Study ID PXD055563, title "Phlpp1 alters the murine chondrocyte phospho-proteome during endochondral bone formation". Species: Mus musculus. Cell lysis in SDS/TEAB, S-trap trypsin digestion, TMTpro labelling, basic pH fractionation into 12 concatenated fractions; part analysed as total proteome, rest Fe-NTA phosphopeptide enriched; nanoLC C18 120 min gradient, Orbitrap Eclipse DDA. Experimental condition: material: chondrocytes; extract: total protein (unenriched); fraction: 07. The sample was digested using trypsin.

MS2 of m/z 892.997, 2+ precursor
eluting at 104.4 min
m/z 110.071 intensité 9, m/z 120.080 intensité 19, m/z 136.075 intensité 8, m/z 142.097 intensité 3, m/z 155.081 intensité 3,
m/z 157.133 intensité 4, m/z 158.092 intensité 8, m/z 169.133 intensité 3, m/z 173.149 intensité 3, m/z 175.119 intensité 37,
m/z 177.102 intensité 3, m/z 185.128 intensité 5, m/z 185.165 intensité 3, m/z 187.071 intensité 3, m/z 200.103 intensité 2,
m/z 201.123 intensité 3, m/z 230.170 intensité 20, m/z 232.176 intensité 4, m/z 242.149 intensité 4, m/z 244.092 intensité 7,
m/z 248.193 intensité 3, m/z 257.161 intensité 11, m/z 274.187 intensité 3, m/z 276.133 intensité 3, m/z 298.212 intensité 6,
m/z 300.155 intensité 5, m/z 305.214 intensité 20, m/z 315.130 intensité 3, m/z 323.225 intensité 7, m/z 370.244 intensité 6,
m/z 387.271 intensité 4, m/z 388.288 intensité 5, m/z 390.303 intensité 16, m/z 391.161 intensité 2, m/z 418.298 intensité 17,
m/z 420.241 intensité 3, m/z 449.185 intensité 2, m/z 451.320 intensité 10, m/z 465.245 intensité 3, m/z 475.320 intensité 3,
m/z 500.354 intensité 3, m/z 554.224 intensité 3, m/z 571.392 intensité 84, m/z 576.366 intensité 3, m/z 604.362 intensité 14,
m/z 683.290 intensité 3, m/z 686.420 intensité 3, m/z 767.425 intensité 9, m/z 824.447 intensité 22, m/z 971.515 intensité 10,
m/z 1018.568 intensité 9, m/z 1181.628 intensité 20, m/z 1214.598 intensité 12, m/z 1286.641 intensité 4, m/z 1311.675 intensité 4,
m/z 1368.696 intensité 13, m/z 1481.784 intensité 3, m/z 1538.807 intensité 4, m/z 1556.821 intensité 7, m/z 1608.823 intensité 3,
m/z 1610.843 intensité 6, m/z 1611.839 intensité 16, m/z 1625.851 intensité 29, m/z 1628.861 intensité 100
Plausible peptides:
  [TMTpro]-LGEYGFQN[Deamidated]ALIVR | 98%
Formula: C76[13C]7H130N18[15N]2O23
Explained intensity: 57%
Order not fixed by the main ion series: none
Interpreted peaks: 120.08 is imm. F | 136.08 is imm. Y | 157.13 is internal-AL-CO | 158.09 is y(1)-NH3 | 175.12 is y(1) | 185.13 is internal-AL | 187.07 is internal-GE | 244.09 is internal-QN[Deamidated] | 257.16 is y(2)-NH3 | 274.19 is y(2) | 276.13 is internal-FQ | 298.21 is internal-ALI | 300.16 is internal-N[Deamidated]AL | 305.21 is cleaved tag | 315.13 is internal-QN[Deamidated]A | 370.24 is y(3)-NH3 | 387.27 is y(3) | 390.30 is a(1) | 391.16 is internal-FQN[Deamidated] | 418.30 is b(1) | 475.32 is b(2) | 500.35 is y(4) | 571.39 is y(5) | 576.37 is a(3) | 604.36 is b(3) | 686.42 is y(6) | 767.43 is b(4) | 824.45 is b(5) | 971.52 is b(6) | 1018.57 is y(9) | 1181.63 is y(10) | 1214.60 is b(8)